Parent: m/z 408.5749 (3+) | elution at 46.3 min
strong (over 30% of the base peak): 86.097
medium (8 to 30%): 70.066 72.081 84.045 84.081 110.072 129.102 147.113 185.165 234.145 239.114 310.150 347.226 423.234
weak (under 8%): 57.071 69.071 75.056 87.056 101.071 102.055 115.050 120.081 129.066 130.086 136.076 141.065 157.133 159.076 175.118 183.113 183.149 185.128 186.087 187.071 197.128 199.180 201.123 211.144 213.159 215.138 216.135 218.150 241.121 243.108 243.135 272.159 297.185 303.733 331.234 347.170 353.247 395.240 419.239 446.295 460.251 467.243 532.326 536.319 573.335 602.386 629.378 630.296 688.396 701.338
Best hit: THAILGGQVLSK
Confidence in the match: 0.99
PTMs: none; Monoisotopic mass: 1222.7034 Da; Precursor mass error: -0.4 ppm; Matched intensity: 71%; Cleavages seen: 8 of 11; Order taken from the database: T1-H2, G6-Q8
Explained peaks:
| m/z | ion |
|---|---|
| 72.081 | imm(V) |
| 84.045 | imm(Q-NH3) |
| 84.081 | imm(K-NH3) |
| 86.097 | imm(L/I) |
| 87.056 | int. GG-CO |
| 101.071 | imm(Q) |
| 110.072 | imm(H) |
| 115.050 | int. GG |
| 129.102 | y1-H2O |
| 130.086 | y1-NH3 |
| 147.113 | y1 |
| 157.133 | int. AI-CO |
| 183.113 | int. LS-H2O |
| 185.128 | int. AI |
| 185.165 | int. VL-CO |
| 186.087 | int. GQ |
| 201.123 | int. LS |
| 213.159 | int. VL |
| 215.138 | y4-NH3^2 |
| 216.135 | y2-H2O |
| 234.145 | y2 |
| 239.114 | b2 |
| 243.108 | int. GGQ |
| 310.150 | b3 |
| 347.226 | y3 |
| 395.240 | a4 |
| 423.234 | b4 |
| 446.295 | y4 |
| 536.319 | b5 |
| 688.396 | y7 |

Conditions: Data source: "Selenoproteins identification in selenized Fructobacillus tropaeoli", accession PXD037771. Organism of origin: Fructobacillus tropaeoli. The sample: strain: CRL 2034; material: cell-free extract; medium: MRSf; time: 24 h growth; extract: size-exclusion chromatography selenium peak fraction, trypsin digest. Digest: trypsin. Recorded with HCD fragmentation (instrument: Q Exactive HF).